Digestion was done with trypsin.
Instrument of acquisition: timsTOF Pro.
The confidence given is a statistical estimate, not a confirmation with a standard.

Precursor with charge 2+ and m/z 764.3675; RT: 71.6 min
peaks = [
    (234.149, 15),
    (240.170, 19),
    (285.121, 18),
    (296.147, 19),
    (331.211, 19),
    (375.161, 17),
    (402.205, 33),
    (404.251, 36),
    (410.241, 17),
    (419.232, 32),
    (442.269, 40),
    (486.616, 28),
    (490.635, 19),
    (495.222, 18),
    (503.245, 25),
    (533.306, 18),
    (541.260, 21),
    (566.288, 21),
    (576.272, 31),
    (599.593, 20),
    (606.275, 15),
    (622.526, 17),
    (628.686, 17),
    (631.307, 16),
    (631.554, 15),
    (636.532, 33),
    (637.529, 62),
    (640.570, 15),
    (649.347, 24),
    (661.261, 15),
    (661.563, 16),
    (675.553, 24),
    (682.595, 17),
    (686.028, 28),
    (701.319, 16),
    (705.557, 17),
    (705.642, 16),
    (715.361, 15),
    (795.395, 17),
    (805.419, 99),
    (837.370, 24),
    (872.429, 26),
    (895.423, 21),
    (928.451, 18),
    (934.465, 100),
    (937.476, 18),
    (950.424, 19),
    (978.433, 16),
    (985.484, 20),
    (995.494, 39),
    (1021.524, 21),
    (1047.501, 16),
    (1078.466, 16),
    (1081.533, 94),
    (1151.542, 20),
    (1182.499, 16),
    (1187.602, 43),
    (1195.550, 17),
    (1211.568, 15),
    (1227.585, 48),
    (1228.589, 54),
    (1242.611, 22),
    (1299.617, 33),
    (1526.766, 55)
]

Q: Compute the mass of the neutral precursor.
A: Neutral mass = 2 × (m/z − 1.00728) = 1526.720 Da.

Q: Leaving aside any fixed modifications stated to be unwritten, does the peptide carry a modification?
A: Negative.

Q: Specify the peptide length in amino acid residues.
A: The peptide has 13 residues.

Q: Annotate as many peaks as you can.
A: {"y2": 234.149, "y4": 404.251, "y7": 805.419, "y8": 934.465, "y9": 1081.533, "y9++": 541.260, "y10": 1228.589, "y11": 1299.617, "b10": 1195.550, "y10-NH3": 1211.568, "b5-H2O": 576.272, "b8-H2O": 978.433, "EAFF internal": 495.222}

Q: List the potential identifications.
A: VEAFFESWQAVSK [0.99]

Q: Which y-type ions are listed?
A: y2, y4, y7, y8, y9, y10 and y11.

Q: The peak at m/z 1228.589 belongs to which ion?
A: The peak at m/z 1228.589 is y10: the last 10 residues (FFESWQAVSK), charge 1+.

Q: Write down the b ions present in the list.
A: b10.

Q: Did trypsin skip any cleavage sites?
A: None.